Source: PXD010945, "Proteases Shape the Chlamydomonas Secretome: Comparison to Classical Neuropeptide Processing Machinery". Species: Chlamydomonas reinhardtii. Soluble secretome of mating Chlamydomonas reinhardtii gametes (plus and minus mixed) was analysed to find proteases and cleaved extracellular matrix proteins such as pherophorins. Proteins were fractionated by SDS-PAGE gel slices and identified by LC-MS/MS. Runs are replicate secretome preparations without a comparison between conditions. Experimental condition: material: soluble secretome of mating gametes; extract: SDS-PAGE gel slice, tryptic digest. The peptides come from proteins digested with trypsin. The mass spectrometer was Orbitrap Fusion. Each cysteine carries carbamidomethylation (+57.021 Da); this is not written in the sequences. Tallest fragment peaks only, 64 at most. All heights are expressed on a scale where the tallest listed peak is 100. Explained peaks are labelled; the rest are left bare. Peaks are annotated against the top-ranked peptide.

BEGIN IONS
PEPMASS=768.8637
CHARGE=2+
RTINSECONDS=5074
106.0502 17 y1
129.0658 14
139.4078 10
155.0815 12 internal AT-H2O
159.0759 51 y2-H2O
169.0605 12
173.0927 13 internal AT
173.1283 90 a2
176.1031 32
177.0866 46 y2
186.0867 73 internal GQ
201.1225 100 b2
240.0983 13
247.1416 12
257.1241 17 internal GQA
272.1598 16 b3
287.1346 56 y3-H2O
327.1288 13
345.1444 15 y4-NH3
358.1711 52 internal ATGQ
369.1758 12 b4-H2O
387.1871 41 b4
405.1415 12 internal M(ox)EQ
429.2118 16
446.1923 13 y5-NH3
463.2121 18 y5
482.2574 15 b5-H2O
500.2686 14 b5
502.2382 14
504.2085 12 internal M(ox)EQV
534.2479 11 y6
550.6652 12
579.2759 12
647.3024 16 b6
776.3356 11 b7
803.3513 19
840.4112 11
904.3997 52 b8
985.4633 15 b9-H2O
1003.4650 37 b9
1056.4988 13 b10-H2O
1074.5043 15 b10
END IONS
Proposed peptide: SLADLM(ox)EQVATGQAS (almost certain)
Modified residues: oxidation on M6
Matched intensity: 82%
Backbone bonds with an ion: 11 of 14
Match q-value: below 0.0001
Source protein: Inositol polyphosphate multikinase (CHLRE_12g555450v5, A8IYR0)
Species: Chlamydomonas reinhardtii
Observed mass: 1535.713 Da